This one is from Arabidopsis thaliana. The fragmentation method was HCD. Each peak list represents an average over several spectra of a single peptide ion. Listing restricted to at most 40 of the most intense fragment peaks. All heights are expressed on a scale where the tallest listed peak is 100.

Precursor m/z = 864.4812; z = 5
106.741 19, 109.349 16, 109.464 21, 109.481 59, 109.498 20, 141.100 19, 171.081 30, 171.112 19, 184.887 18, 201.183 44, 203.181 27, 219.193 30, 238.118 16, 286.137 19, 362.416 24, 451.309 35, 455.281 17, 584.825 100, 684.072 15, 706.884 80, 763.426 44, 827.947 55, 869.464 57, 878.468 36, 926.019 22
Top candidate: [iTRAQ8plex]-GK[iTRAQ8plex]DC[Carbamidomethyl]VPFLETLVVADVAGLAPGTGSLTVFTNEK[iTRAQ8plex] (0.60)
Annotation: 171.112 (VA internal) | 286.137 (VAD internal) | 451.309 (y1) | 455.281 (b3++) | 584.825 (b5++) | 706.884 (b7++) | 763.426 (b8++) | 827.947 (b9++) | 869.464 (b10-H2O++) | 878.468 (b10++)